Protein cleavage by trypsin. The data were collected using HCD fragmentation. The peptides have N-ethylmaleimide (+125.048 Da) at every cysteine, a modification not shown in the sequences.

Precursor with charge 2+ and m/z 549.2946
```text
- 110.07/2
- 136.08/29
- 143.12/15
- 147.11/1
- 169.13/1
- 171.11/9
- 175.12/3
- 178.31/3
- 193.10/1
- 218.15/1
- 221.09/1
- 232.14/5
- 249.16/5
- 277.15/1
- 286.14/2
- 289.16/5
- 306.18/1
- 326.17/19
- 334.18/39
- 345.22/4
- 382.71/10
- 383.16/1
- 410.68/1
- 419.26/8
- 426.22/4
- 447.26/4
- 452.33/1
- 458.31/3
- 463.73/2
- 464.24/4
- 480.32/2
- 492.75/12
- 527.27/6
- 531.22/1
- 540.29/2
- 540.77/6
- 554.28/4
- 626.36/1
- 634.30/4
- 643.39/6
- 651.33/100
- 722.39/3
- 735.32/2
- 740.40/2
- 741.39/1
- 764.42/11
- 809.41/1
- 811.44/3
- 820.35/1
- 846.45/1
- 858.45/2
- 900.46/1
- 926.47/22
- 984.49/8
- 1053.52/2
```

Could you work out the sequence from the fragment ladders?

Neutral mass 1096.575 Da (precursor m/z 549.2946, 2+).

Reading from the C-terminal end, the y series starts at water plus a proton (19.018):
y1 175.12: +156.10 = R
y3 426.22: +251.10 = a gap (could be H + N, in either order)
y4 554.28: +128.06 = Q
y5 651.33: +97.05 = P
y6 764.42: +113.09 = L/I
y8 984.49: +220.07 = a gap (could be G + Y, in either order)
Intact peptide (MH+) less the final y ion: 113.09 = L/I

b ions in order from the N-terminus, measured from a proton (1.007):
b2 171.11: +170.10 = a gap (could be A + V, or G + L/I, in either order)
b3 334.18: +163.07 = Y
b4 447.26: +113.08 = L/I

b 171.11 plus y 984.49 differs from the neutral mass plus two protons by 57.01 = G

These steps get as far as LGYLPQ{251.10}R, leaving the gaps open. Leu and Ile weigh the same, so both are written L.

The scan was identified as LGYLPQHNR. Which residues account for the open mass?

The gap of 251.10 is HN, calculated 251.102.
The whole peptide comes to 1096.578 Da, against 1096.575 measured.

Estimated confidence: very strong, 99%
Assignments:
110.07,immonium H
136.08,immonium Y
143.12,a2
171.11,b2
175.12,y1
193.10,internal GY-CO
221.09,internal GY
249.16,internal YL-CO
277.15,internal YL
306.18,a3
326.17,y5++
334.18,b3
382.71,y6++
419.26,a4
426.22,y3
447.26,b4
464.24,y7++
492.75,y8++
540.29,parent-H2O++
554.28,y4
634.30,y5-NH3
651.33,y5
764.42,y6
984.49,y8